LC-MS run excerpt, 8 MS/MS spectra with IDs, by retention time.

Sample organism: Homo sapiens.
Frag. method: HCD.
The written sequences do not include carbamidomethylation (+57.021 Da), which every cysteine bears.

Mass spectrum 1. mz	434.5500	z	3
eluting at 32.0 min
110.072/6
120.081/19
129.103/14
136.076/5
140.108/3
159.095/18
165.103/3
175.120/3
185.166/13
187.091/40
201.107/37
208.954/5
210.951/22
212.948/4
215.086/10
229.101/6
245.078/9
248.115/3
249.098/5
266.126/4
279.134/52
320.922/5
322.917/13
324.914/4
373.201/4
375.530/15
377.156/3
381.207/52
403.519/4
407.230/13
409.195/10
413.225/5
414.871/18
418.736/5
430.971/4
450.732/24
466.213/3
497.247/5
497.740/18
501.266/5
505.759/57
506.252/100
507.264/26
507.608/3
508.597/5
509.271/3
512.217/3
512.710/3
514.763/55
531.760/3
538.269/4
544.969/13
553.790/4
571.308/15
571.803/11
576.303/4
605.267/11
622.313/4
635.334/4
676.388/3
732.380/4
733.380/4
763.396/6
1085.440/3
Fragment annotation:
| m/z | ion |
|---|---|
| 110.07 | imm(H) |
| 136.08 | imm(Y) |
| 266.13 | int(QH) |
| 279.13 | y2+ |
| 373.20 | y6-H2O++ |
| 381.21 | y9+++ |
| 407.23 | y3+ |
| 450.73 | y7++ |
| 505.76 | y8-H2O++ |
| 506.25 | y8-NH3++ |
| 514.76 | y8++ |
| 571.31 | y9++ |
| 635.33 | y5+ |
| 763.40 | y6+ |
Possible identities:
1. CLQHQEVKPY 99%
Protein: 5-formyltetrahydrofolate cyclo-ligase (MTHFS, P49914); Species: Homo sapiens; Order not shown by the fragments: E6-V7, P9-Y10

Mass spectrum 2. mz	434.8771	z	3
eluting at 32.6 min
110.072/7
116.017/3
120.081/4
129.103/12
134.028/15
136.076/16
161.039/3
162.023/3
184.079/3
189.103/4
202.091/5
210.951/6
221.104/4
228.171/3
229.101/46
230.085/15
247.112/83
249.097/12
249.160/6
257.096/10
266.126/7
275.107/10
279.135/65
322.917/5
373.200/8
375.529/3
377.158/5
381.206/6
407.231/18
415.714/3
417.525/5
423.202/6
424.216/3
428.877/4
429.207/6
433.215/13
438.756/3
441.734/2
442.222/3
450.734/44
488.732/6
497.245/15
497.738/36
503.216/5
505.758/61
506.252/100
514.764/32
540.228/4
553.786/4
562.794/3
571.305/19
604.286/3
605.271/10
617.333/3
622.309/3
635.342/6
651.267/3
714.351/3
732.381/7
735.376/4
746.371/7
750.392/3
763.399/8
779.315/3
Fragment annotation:
| m/z | ion |
|---|---|
| 110.07 | imm(H) |
| 136.08 | imm(Y) |
| 279.14 | y2+ |
| 373.20 | y6-H2O++ |
| 407.23 | y3+ |
| 428.88 | prec-H2O+++ |
| 429.21 | prec-NH3+++ |
| 442.22 | y7-NH3++ |
| 450.73 | y7++ |
| 506.25 | y8-H2O++ |
| 540.23 | b4+ |
| 562.79 | y9-H2O++ |
| 617.33 | y5-H2O+ |
| 635.34 | y5+ |
| 746.37 | y6-NH3+ |
| 763.40 | y6+ |
| 779.32 | b6-H2O+ |
Possible identities:
1. CLQ[+0.9840]HQEVKPY 95%
Protein: 5-formyltetrahydrofolate cyclo-ligase (MTHFS, P49914); Species: Homo sapiens; Order not shown by the fragments: C1-Q3, E6-V7, P9-Y10

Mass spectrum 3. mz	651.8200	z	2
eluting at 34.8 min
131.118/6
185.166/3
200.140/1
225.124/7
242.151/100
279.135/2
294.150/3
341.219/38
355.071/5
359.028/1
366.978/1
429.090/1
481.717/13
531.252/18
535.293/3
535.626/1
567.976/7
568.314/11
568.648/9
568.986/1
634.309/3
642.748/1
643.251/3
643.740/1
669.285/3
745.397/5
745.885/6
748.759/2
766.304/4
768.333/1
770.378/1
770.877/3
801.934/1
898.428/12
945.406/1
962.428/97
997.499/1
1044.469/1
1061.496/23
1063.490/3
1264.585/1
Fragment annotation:
| m/z | ion |
|---|---|
| 225.12 | b2-NH3+ |
| 242.15 | b2+ |
| 294.15 | y2+ |
| 341.22 | b3+ |
| 481.72 | y8++ |
| 531.25 | y9++ |
| 669.29 | int(PVNEND) |
| 766.30 | y6+ |
| 898.43 | y8-CH4SO+ |
| 945.41 | y8-NH3+ |
| 962.43 | y8+ |
| 997.50 | y9-CH4SO+ |
| 1044.47 | y9-NH3+ |
| 1061.50 | y9+ |
Possible identities:
1. LQVPVNENDM[+15.9949]K 90%
Protein: 5-formyltetrahydrofolate cyclo-ligase (MTHFS, P49914); Species: Homo sapiens; Order not shown by the fragments: L1-Q2, P4-V5, N6-D9, M10-K11

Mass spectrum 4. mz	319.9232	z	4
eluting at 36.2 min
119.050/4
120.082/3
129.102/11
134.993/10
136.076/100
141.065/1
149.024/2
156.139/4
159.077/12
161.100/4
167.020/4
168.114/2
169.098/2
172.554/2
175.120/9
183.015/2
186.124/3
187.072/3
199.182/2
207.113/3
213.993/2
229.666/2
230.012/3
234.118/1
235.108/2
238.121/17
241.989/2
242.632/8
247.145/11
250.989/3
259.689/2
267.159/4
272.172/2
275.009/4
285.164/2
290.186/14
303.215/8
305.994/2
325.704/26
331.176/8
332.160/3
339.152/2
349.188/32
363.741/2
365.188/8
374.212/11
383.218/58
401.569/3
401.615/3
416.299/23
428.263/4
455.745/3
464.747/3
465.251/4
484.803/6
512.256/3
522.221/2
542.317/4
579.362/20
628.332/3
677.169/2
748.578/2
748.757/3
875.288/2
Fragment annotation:
| m/z | ion |
|---|---|
| 136.08 | imm(Y) |
| 159.08 | int(DA-CO) |
| 168.11 | b2-H2O+ |
| 169.10 | b2-NH3+ |
| 175.12 | y1+ |
| 186.12 | b2+ |
| 187.07 | int(DA) |
| 207.11 | int(AY-CO) |
| 235.11 | int(AY) |
| 290.19 | y4++ |
| 303.22 | y2+ |
| 325.70 | y5++ |
| 331.18 | b3-H2O+ |
| 332.16 | b3-NH3+ |
| 349.19 | b3+ |
| 374.21 | y6-H2O++ |
| 383.22 | y6++ |
| 416.30 | y3+ |
| 455.75 | y7-H2O++ |
| 464.75 | y7++ |
| 512.26 | b4+ |
| 579.36 | y4+ |
Possible identities:
1. KGYYDAYLKR 99%
Protein: 5-formyltetrahydrofolate cyclo-ligase (MTHFS, P49914); Species: Homo sapiens; Order not shown by the fragments: K1-G2

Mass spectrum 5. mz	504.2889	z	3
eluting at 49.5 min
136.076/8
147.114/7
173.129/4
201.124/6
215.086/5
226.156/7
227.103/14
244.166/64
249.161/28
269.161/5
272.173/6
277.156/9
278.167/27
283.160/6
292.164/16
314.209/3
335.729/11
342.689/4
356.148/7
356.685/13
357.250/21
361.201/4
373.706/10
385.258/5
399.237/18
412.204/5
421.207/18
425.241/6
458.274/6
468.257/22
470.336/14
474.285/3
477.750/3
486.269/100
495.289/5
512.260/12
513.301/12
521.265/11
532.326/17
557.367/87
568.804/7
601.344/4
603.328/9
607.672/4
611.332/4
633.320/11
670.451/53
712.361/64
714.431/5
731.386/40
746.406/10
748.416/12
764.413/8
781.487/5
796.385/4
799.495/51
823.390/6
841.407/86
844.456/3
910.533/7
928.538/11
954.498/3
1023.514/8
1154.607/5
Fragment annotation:
| m/z | ion |
|---|---|
| 147.11 | y1+ |
| 173.13 | int(IS-CO) |
| 201.12 | int(IS) |
| 226.16 | y2-H2O+ |
| 227.10 | int(PE) |
| 244.17 | y2+ |
| 283.16 | b5-H2O++ |
| 292.16 | b5++ |
| 314.21 | int(ISL) |
| 335.73 | y6++ |
| 356.15 | int(PEE) |
| 356.69 | b6++ |
| 357.25 | y3+ |
| 399.24 | b3+ |
| 412.20 | b7-H2O++ |
| 421.21 | b7++ |
| 458.27 | a4+ |
| 468.26 | b4-H2O+ |
| 470.34 | y4+ |
| 477.75 | b8++ |
| 486.27 | b4+ |
| 512.26 | b9-H2O++ |
| 513.30 | y9++ |
| 521.27 | b9++ |
| 557.37 | y5+ |
| 568.80 | b10-H2O++ |
| 670.45 | y6+ |
| 712.36 | b6+ |
| 781.49 | y7-H2O+ |
| 799.50 | y7+ |
| 823.39 | b7-H2O+ |
| 841.41 | b7+ |
| 910.53 | y8-H2O+ |
| 928.54 | y8+ |
| 954.50 | b8+ |
| 1023.51 | b9-H2O+ |
| 1154.61 | b10+ |
Possible identities:
1. RIESPEEISLLPK 99%
Protein: 5-formyltetrahydrofolate cyclo-ligase (MTHFS, P49914); Species: Homo sapiens; Order not shown by the fragments: R1-E3

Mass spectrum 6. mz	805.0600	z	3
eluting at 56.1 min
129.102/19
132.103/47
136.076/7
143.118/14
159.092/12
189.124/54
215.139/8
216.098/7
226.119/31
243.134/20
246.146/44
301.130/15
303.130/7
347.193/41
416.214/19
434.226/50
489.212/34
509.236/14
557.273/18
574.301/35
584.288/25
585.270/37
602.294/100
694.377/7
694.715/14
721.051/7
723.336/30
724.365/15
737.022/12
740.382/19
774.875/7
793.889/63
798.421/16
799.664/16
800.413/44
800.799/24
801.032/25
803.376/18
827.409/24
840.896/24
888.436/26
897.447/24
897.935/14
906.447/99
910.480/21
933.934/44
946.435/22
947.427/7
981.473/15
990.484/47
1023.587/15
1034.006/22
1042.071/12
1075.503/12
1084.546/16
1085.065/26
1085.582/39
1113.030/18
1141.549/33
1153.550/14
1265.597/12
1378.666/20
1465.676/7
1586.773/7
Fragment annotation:
| m/z | ion |
|---|---|
| 132.10 | y1+ |
| 159.09 | imm(W) |
| 189.12 | y2+ |
| 216.10 | int(TGG) |
| 226.12 | int(PQ) |
| 246.15 | y3+ |
| 301.13 | int(WN) |
| 303.13 | int(STGG) |
| 347.19 | y4+ |
| 416.21 | y5-H2O+ |
| 434.23 | y5+ |
| 489.21 | b4+ |
| 509.24 | int(PQPGE) |
| 574.30 | a5+ |
| 584.29 | b5-H2O+ |
| 585.27 | b5-NH3+ |
| 602.29 | b5+ |
| 793.89 | y16++ |
| 827.41 | b7+ |
| 897.45 | y18-H2O++ |
| 897.94 | y18-NH3++ |
| 906.45 | y18++ |
| 933.93 | b17++ |
| 981.47 | b9+ |
| 990.48 | b18++ |
| 1034.01 | b19++ |
| 1075.50 | b20-H2O++ |
| 1113.03 | b21++ |
| 1141.55 | b22++ |
| 1586.77 | y16+ |
Possible identities:
1. TSWNIPQPGEGDVREEALSTGGL 90%
Protein: 5-formyltetrahydrofolate cyclo-ligase (MTHFS, P49914); Species: Homo sapiens; Order not shown by the fragments: T1-N4, P6-Q7, P8-G9, E10-A17

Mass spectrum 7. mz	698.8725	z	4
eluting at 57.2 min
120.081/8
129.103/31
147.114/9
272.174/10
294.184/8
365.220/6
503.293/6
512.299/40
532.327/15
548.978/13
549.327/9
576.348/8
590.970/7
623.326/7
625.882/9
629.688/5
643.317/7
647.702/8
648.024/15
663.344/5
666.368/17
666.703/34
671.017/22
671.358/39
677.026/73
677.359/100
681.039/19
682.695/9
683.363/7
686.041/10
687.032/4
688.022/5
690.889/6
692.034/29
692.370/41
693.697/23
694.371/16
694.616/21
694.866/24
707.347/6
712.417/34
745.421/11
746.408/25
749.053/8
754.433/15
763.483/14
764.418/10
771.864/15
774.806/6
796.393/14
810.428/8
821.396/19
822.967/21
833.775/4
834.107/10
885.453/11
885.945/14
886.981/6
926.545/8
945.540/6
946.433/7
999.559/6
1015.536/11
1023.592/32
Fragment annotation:
| m/z | ion |
|---|---|
| 120.08 | imm(F) |
| 129.10 | y1-H2O+ |
| 147.11 | y1+ |
| 294.18 | y2+ |
| 365.22 | y3+ |
| 503.29 | y13+++ |
| 512.30 | y9++ |
| 548.98 | y14+++ |
| 576.35 | y10++ |
| 625.88 | y11++ |
| 643.32 | b10++ |
| 677.36 | b16+++ |
| 682.70 | y17+++ |
| 694.37 | prec-H2O++++ |
| 694.62 | prec-NH3++++ |
| 694.87 | prec-NH3++++ isotope |
| 707.35 | b11++ |
| 745.42 | y13-H2O++ |
| 754.43 | y13++ |
| 763.48 | y7+ |
| 771.86 | b12++ |
| 821.40 | b13++ |
| 822.97 | y14++ |
| 833.78 | b21+++ |
| 834.11 | b21+++ isotope |
| 885.45 | b14++ |
| 886.98 | y15++ |
| 926.55 | y8+ |
| 1015.54 | b16++ |
| 1023.59 | y9+ |
Possible identities:
1. DAYLKRCLQHQEVKPYTLALAFK 90%
Protein: 5-formyltetrahydrofolate cyclo-ligase (MTHFS, P49914); Species: Homo sapiens; Order not shown by the fragments: D1-R6, C7-L8, T17-L20

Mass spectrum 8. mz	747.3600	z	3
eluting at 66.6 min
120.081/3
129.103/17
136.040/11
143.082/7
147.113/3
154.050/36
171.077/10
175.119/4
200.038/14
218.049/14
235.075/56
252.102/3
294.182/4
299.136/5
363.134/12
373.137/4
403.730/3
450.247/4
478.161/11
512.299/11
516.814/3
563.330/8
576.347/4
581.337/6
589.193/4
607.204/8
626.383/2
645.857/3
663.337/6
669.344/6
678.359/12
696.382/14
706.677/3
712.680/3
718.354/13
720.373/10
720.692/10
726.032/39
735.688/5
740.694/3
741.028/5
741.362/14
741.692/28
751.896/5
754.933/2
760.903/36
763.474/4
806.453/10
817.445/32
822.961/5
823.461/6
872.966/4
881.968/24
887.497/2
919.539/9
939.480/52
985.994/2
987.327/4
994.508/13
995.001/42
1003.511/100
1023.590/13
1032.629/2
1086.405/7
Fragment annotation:
| m/z | ion |
|---|---|
| 120.08 | imm(F) |
| 171.08 | b2-CH4SO+ |
| 175.12 | y1+ |
| 235.08 | b2+ |
| 299.14 | b3-CH4SO+ |
| 363.13 | b3+ |
| 373.14 | int(QDE) |
| 403.73 | y6++ |
| 450.25 | y3+ |
| 478.16 | b4+ |
| 516.81 | y8++ |
| 563.33 | y4+ |
| 581.34 | y9++ |
| 589.19 | b5-H2O+ |
| 607.20 | b5+ |
| 645.86 | y10++ |
| 669.34 | y16+++ |
| 678.36 | y5+ |
| 696.38 | y11++ |
| 718.35 | y17+++ |
| 726.03 | prec-CH4SO+++ |
| 741.36 | prec-H2O+++ |
| 741.69 | prec-NH3+++ |
| 751.90 | y12-H2O++ |
| 760.90 | y12++ |
| 806.45 | y6+ |
| 817.45 | y13++ |
| 872.97 | y14-H2O++ |
| 881.97 | y14++ |
| 919.54 | y7+ |
| 939.48 | y15++ |
| 994.51 | y16-H2O++ |
| 995.00 | y16-NH3++ |
| 1003.51 | y16++ |
| 1032.63 | y8+ |
Possible identities:
1. SM[+15.9949]QDEIETEEIIKDIFQR 90%
Protein: 5-formyltetrahydrofolate cyclo-ligase (MTHFS, P49914); Species: Homo sapiens; Order not shown by the fragments: F16-Q17